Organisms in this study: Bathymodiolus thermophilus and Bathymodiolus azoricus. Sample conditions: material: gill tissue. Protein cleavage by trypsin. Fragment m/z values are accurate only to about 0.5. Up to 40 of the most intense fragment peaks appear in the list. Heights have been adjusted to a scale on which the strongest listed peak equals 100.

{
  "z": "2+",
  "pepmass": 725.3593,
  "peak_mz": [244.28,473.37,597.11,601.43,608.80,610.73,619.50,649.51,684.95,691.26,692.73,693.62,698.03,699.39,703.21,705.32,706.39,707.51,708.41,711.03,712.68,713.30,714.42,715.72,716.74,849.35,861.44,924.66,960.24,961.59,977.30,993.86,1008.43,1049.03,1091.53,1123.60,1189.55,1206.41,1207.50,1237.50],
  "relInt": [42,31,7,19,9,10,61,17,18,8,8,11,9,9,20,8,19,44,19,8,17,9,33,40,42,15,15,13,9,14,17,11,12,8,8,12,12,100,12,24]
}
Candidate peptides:
1. VINDFM[Oxidation]IQGGDPK (very high)
Elemental formula: C63H100N16O21S; Monoisotopic mass: 1448.6970 Da; Precursor error: +4.9 ppm; Intensity explained: 57%; Backbone bonds with an ion: 9 of 12; Precursor neutral mass: 1448.704 Da; Order not fixed by the main ion series: V1-I2, P12-K13
Ion assignments:
ion	m/z
y2	244.28
y5	473.37
y6	601.43
y11^2	619.50
y7	714.42
precursor-H2O^2	716.74
b7	849.35
y8	861.44
b8	977.30
y9	1008.43
b10	1091.53
y10	1123.60
b11-NH3	1189.55
b11	1206.41
b11 13C	1207.50
y11	1237.50